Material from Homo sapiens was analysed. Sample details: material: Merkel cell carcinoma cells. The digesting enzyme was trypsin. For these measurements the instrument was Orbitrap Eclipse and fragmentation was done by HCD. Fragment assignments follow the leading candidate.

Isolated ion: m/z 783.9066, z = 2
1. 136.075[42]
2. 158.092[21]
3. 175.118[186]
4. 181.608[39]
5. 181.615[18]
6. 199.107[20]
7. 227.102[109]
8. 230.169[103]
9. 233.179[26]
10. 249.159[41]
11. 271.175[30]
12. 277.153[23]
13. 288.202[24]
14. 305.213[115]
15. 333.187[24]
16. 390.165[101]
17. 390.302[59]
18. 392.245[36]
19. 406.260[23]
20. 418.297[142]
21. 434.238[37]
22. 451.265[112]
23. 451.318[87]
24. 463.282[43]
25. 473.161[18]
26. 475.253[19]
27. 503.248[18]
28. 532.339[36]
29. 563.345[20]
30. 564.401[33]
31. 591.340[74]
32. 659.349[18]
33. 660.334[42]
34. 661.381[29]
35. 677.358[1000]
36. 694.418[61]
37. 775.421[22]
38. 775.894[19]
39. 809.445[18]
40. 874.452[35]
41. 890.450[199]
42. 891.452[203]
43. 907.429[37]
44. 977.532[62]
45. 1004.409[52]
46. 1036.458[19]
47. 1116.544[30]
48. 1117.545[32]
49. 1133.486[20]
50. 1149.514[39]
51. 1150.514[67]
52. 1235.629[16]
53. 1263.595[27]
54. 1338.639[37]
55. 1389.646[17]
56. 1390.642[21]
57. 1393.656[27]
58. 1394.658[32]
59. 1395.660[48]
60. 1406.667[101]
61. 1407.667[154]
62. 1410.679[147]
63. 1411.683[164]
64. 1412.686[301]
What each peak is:
mz,ion
175.118,y1
288.202,y2
451.265,y3
677.358,y5
1149.514,y9
418.297,b1
532.339,b2
661.381,b3
775.421,b4
890.450,b5
1116.544,b7
158.092,y1-NH3
271.175,y2-NH3
434.238,y3-NH3
659.349,y5-H2O
660.334,y5-NH3
390.302,a1
199.107,int(PE-CO)
227.102,int(PE)
249.159,int(YI-CO)
277.153,int(YI)
390.165,int(PEY)
473.161,int(NEND)
503.248,int(PEYI)
136.075,imm. Y
305.213,whole tag
891.452,b5 13C
1117.545,b7 13C
What it could be:
1. (+304.21)-INENDPEYIR 99%
PTMs: a TMTpro tag on the N-terminus; Formula: C62[13C]7H108N16[15N]2O23; Calculated monoisotopic mass: 1565.8010 Da; Precursor mass error: -1.5 ppm; Cleavages seen: 8 of 9; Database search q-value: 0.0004; Organism: Homo sapiens; Neutral mass: 1565.799 Da